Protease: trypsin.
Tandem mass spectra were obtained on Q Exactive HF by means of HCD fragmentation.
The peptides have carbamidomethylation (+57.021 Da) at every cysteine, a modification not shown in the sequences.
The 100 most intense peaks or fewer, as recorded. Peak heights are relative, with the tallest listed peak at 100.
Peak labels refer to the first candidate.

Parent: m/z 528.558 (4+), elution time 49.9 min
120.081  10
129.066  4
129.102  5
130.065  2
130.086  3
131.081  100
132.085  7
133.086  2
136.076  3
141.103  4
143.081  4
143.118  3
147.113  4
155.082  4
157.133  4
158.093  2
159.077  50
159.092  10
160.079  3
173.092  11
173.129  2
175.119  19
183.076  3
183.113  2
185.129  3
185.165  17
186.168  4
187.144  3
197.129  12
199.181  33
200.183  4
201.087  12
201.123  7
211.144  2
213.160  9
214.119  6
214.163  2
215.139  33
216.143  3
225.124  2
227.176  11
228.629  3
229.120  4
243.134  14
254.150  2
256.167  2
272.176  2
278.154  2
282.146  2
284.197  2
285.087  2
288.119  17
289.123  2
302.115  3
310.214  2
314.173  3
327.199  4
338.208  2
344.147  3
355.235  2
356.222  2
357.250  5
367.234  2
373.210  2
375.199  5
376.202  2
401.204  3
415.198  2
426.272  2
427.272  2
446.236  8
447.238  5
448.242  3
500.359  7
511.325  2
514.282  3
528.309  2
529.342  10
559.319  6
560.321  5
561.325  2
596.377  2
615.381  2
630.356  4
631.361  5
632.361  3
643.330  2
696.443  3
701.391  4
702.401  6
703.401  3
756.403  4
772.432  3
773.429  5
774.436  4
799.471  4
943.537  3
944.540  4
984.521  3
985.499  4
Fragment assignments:
mz,ion
175.119,y1 +R
500.359,y4 +VLL
615.381,y5 +D
799.471,y13++
159.077,b2 +SA
288.119,b3 +E
401.204,b4 +I
514.282,b5 +I
158.093,y1-NH3
131.081,a2
373.210,a4
314.173,int AEI
344.147,int LDD
132.085,a2 iso1
160.079,b2 iso1
289.123,b3 iso1
Peptide matches:
1. SAEIILDDLEKLRDVLLR | 99%
PTMs: none
Share of listed intensity explained: 35%
Bonds covered: 7 of 17
Order not shown by the fragments: S1-A2, L6-R13, V15-L17
Looks chimeric with: VLAAALVGIAAALAAER (3+), giving b2 213.160, b3 284.197, b4 355.235, y3 375.199, b5 426.272, y4 446.236, y5 559.319, y6 630.356, y8 772.432